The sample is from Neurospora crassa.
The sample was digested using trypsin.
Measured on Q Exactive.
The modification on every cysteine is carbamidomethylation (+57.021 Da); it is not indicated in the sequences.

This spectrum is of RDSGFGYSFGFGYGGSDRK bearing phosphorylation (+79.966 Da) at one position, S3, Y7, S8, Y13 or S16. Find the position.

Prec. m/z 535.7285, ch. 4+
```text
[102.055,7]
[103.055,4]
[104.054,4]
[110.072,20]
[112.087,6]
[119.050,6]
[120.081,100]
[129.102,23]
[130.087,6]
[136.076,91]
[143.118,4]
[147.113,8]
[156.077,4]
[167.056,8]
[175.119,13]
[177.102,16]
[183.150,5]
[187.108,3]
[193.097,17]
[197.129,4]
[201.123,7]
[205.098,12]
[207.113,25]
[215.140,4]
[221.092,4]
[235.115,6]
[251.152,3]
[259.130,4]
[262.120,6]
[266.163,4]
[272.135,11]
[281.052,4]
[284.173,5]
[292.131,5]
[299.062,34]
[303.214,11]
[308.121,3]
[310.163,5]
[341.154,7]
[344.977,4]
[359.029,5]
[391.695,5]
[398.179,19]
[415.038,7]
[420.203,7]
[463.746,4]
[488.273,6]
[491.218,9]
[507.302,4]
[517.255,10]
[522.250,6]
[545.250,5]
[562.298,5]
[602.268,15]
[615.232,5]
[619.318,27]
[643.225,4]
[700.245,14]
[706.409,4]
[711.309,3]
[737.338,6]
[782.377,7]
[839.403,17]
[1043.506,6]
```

Take b(5) at 643.225 and b(6) at 700.245: this evidence fits S3 and not Y7. What is seen for b(5) at 643.225 and b(6) at 700.245 fits S3 and does not fit S8. Localization to S3 is in line with y(8)^2 at 420.203, b(6) at 700.245 and y(8) at 839.403; localization to Y13 is not. The modification is assigned to S3: RDS[+79.9663]GFGYSFGFGYGGSDRK.

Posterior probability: 99%
Annotation:
imm(F) 120.081
imm(Y) 136.076
y(6) 619.318
y(6)^3 207.113
y(1)-18 129.102
b(4)-98 398.179
internal-GY-28 193.097
y(8) 839.403
internal-GF-28 177.102
b(6)-98 602.268
b(6) 700.245
internal-GF 205.098
y(2) 303.214
b(2) 272.135
y(1) 147.113
y(8)^2 420.203
b(3)-98 341.154
y(7) 782.377
imm(R-17) 112.087
y(10) 1043.506
internal-GFG 262.120
y(10)^2 522.250
y(1)-17 130.087
y(7)^2 391.695
y(5) 562.298
y(6)^2 310.163
internal-SFG 292.131
a(5) 615.232
b(5)-98 545.250
internal-GY 221.092
b(5) 643.225